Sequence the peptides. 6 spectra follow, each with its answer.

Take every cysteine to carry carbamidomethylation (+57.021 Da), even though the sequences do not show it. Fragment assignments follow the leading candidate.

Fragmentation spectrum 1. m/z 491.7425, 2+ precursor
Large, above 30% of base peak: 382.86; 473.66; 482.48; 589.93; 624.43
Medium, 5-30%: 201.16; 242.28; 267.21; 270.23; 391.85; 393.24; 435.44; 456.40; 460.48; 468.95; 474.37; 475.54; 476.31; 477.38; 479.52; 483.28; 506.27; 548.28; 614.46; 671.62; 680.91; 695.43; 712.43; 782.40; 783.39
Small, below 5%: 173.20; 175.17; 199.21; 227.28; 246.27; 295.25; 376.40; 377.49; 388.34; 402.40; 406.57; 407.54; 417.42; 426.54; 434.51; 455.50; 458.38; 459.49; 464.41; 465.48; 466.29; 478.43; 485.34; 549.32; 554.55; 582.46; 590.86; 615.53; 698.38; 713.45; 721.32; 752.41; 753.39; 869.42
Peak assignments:
y1 +R	175.17
y3 +NV	388.34
y4 +C	548.28
y5 +F	695.43
y6 +S	782.40
y6 2+	391.85
y7 +S	869.42
b2 +LS	201.16
y6-H2O 2+	382.86
b3-H2O	270.23
a2	173.20
p-H2O 2+	482.48
y4 isotope	549.32
y6 isotope	783.39
Assignment: LSSFCNVR
Confidence in the match: very high

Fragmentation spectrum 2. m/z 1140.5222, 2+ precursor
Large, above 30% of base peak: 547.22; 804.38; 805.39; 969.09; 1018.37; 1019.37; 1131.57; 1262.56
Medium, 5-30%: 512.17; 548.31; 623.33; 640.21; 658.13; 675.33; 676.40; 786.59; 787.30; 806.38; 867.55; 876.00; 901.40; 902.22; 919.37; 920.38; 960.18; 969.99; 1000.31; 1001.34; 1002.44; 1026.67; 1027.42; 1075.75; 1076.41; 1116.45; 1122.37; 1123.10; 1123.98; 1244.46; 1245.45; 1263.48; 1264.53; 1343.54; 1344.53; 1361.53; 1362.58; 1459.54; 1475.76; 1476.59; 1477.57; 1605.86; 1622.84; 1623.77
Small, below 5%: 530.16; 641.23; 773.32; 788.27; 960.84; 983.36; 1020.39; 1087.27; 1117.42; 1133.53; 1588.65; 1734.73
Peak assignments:
y5	547.22
y6 +K	675.33
y7 +E	804.38
y10 +DVD	1133.53
y11 +E	1262.56
y13 +NV	1475.76
y14 +F	1622.84
y15 2+ +Q	876.00
y17 2+ +GE	969.09
y18 2+ +D	1026.67
b5	530.16
b6 +Q	658.13
b9 +FNV	1018.37
b13	1476.59
y10-NH3	1116.45
b5-H2O	512.17
b6-H2O	640.21
b7-H2O	787.30
b8-NH3	902.22
b9-H2O	1000.31
b11-H2O	1244.46
b13-NH3	1459.54
b14-NH3	1588.65
b8 or y8	919.37
b12 or y12	1361.53
p-H2O 2+	1131.57
y5 isotope	548.31
y6 isotope	676.40
y7 isotope	805.39
b9 isotope	1019.37
y10-NH3 isotope	1117.42
y11 isotope	1263.48
b13 isotope	1477.57
y14 isotope	1623.77
Assignment: EVDGEQFNVEDVDEKPGAFR
Confidence in the match: very high

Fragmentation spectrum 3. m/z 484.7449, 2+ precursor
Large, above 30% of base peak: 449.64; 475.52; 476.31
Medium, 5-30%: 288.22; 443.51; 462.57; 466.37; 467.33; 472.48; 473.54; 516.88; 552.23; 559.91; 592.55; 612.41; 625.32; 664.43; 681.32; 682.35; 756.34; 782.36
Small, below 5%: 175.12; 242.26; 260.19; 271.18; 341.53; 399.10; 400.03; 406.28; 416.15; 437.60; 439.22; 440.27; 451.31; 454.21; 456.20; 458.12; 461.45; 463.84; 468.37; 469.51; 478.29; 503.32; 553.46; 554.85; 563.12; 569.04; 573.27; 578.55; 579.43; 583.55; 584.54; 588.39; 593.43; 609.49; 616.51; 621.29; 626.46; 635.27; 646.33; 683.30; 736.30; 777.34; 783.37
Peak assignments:
y1 +R	175.12
y3 +YI	451.31
y4 +T	552.23
y6 +TE	782.36
b3-H2O	399.10
a2	260.19
y2 or b2	288.22
y5 or b5	681.32
p-H2O 2+	475.52
Assignment: WTETYIR
Confidence in the match: very high

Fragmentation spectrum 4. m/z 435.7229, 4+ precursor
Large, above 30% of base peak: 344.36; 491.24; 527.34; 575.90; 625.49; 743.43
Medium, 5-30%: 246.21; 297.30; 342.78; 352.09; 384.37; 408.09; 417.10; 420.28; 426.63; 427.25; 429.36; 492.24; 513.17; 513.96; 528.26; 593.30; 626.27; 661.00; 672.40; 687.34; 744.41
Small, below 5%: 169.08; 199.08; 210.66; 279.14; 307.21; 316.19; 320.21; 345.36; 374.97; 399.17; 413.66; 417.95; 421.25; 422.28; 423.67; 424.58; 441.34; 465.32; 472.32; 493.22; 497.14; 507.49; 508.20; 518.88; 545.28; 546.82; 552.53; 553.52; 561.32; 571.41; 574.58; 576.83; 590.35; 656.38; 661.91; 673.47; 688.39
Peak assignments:
y2 +CK	307.21
y3 +I	420.28
y4 +A	491.24
y6 +PV	687.34
y6 2+	344.36
y11 2+	656.38
b4	429.36
b9 2+	527.34
b9 3+	352.09
b10 2+ +P	575.90
b10 3+	384.37
b11 2+ +V	625.49
b12 2+ +A	661.00
y3 isotope	421.25
y4 isotope	492.24
Assignment: YGAHNYHPLPVAICK
Confidence in the match: very high

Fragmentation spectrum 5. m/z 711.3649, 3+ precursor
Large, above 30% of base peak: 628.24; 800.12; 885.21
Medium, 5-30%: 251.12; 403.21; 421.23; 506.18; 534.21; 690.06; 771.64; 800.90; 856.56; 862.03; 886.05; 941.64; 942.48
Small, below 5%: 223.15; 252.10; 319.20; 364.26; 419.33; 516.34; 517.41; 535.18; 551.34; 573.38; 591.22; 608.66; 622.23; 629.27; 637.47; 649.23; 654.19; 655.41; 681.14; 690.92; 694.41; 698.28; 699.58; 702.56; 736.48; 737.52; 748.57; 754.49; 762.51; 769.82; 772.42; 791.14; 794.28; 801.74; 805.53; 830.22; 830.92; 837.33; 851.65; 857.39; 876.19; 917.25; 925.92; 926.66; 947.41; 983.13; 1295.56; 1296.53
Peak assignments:
y6	736.48
y7 2+ +T	419.33
y12 2+	771.64
y13 2+ +G	800.12
y14 2+ +I	856.56
y15 2+ +G	885.21
y16 2+ +I	941.64
y16 3+	628.24
b2 +SY	251.12
b3 +I	364.26
b4 +G	421.23
b5 +I	534.21
b6 +G	591.22
b7 +Y	754.49
y12-H2O 2+	762.51
b4-H2O	403.21
a2	223.15
y11 2+ or b12-H2O 2+	690.06
b5 isotope	535.18
y6 isotope	737.52
Assignment: SYIGIGYYNTYTPHTILR
Confidence in the match: very high

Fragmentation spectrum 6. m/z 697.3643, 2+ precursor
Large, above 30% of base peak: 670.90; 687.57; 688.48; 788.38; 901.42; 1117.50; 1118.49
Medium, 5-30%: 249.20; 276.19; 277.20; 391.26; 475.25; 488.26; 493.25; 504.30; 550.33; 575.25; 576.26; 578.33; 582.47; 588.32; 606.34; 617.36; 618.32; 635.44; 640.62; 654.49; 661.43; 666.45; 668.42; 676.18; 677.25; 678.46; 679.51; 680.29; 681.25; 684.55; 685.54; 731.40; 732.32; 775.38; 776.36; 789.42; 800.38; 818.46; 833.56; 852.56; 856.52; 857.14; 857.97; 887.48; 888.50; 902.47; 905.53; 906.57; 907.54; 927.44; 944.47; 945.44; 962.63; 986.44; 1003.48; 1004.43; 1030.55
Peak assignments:
y2 +EK	276.19
y3 +D	391.26
y4 +L	504.30
y5 +L	617.36
y6 +N	731.40
y7 +G	788.38
y8 +I	901.42
y9 +E	1030.55
y10 +S	1117.50
b2 +LY	277.20
b4 +SE	493.25
b5 +I	606.34
b9	1003.48
b4-H2O	475.25
b5-H2O	588.32
a2	249.20
a5	578.33
a6	635.44
p-H2O 2+	688.48
y6 isotope	732.32
y7 isotope	789.42
y8 isotope	902.47
b9 isotope	1004.43
Assignment: LYSEIGNLLDEK
Confidence in the match: very high

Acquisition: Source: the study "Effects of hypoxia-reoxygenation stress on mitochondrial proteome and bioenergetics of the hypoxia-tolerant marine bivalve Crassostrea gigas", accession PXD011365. The sample derives from Magallana gigas. Protease: trypsin. The fragment scans are low resolution (about ±0.5 m/z).